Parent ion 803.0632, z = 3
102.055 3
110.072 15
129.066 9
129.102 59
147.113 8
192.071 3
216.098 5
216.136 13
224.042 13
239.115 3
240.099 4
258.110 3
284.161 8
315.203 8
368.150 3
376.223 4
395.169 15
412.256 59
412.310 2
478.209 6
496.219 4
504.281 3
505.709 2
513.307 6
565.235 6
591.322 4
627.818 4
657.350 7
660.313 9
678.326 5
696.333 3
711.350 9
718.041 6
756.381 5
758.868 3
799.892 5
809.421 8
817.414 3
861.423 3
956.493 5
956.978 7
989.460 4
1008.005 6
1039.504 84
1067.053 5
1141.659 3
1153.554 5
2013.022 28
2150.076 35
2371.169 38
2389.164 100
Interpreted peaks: y1 +K = 147.11, y3 +PA = 315.20, y4 +P = 412.26, y5 +T = 513.31, y7 +NE = 756.38, y10 +PAD = 1039.50, y12++ +SK = 627.82, y15++ +SQE = 799.89, y18++ +SII = 956.49, y19 +T = 2013.02, y20 +H = 2150.08, b2 +EQ = 258.11, b3 +H = 395.17, b4 +T = 496.22, b6 +SI = 696.33, b7 +I = 809.42, b10 +SQE = 1153.55, y1-H2O = 129.10, b2-H2O = 240.10, b4-H2O = 478.21, b5-H2O = 565.24, b6-H2O = 678.33, b18-H2O++ = 989.46, a1 = 102.06, SQ internal = 216.10, SK internal = 216.14, HT internal = 239.12, immonium H = 110.07
Best match: EQHTSIISQESKPADNETPPAK [99%]
Modified residues: none
Formula: C101H163N29O39
Explained intensity: 62%
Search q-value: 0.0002
Organism: Bacillus subtilis
Stretches of unproven order: E1-Q2, S5-I6, S8-E10, S11-K12, P13-D15, N16-E17, P20-A21

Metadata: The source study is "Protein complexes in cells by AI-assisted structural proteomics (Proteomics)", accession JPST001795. Biological source: Bacillus subtilis subsp. subtilis str. 168. In-cell crosslinking mass spectrometry (DSSO crosslinker) and co-fractionation mass spectrometry were combined to identify protein–protein interactions in Bacillus subtilis 168. The interactions were then modelled with AlphaFold-Multimer. A whole-cell label-free proteome of untreated cells was used to estimate protein abundance. Experimental condition: strain: 168. The digest was prepared with trypsin. MS instrument: Q Exactive.